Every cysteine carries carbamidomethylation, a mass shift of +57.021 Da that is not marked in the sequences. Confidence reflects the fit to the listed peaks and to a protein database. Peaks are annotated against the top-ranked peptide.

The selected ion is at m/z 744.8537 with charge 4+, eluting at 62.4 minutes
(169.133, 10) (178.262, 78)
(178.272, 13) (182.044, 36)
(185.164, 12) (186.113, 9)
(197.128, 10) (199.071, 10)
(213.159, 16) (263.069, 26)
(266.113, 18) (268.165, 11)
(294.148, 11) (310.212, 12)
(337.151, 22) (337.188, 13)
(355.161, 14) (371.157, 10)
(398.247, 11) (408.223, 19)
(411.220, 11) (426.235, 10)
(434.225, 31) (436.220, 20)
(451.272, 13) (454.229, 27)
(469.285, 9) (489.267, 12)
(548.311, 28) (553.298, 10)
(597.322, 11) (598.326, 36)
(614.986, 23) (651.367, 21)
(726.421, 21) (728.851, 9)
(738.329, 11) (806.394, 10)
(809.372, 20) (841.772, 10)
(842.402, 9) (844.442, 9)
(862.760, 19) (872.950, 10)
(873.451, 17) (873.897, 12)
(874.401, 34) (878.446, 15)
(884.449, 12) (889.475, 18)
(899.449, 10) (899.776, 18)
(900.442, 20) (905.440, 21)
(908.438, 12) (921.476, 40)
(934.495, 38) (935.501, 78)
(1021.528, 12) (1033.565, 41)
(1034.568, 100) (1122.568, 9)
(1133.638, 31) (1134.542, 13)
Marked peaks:
* 921.476 = y17++
* 263.069 = b2
* 905.440 = y25+++
* 809.372 = y7
* 862.760 = y24+++
* 889.475 = y17-CH4SO++
* 873.451 = y16++ iso1
* 908.438 = y8
* 1021.528 = y9
* 294.148 = y2
* 738.329 = y6
* 199.071 = b2-CH4SO
* 872.950 = y16++
* 844.442 = y8-CH4SO
* 728.851 = p-CH4SO++++
* 1122.568 = y10
Candidates, best first:
  DM[Oxidation]QGTEEEKAPPALFGHTLVASLEDM[Oxidation]K (prob. 0.90)
Share of listed intensity explained: 19% | Cleavages seen: 10 of 26 | Protein match: Microtubule-associated protein (MAP2, A0A8I5R684) | Protein positions: 294-320 | Measured neutral mass: 2975.386 Da | Residues the ladder does not order: D1-M2, G4-A10, P12-H17, S22-D25, M26-K27

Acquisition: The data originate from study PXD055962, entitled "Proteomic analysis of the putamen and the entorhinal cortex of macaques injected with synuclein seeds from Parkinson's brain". The digestion used trypsin. Acquisition details: instrument Orbitrap Fusion Lumos, fragmentation HCD.